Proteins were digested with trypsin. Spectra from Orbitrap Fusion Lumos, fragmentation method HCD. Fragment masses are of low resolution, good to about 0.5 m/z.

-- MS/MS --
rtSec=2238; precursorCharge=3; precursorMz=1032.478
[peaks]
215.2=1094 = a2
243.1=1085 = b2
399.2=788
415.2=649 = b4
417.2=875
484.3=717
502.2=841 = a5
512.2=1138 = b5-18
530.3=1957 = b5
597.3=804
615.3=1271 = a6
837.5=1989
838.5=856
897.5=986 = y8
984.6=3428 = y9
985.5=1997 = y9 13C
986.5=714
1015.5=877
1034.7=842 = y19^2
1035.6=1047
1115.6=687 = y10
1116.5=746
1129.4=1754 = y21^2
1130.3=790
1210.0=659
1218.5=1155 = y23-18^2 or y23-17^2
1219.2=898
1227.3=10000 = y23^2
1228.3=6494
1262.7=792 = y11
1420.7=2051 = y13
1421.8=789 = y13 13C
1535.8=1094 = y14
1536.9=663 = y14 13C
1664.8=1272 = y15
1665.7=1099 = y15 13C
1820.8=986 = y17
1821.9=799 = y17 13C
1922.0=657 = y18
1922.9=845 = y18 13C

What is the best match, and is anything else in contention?
LEGDDIPVSTFTGVEDGTFMSGSSAYEKR (firm)

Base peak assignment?
That peak, m/z 1227.3, is y23^2: the last 23 residues (PVSTFTGVEDGTFMSGSSAYEKR), charge 2+.

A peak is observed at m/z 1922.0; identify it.
m/z 1922.0 corresponds to y18, i.e. the last 18 residues (TGVEDGTFMSGSSAYEKR), charge 1+.

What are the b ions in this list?
b2, b4 and b5.

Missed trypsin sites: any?
Yes, 1: after K28.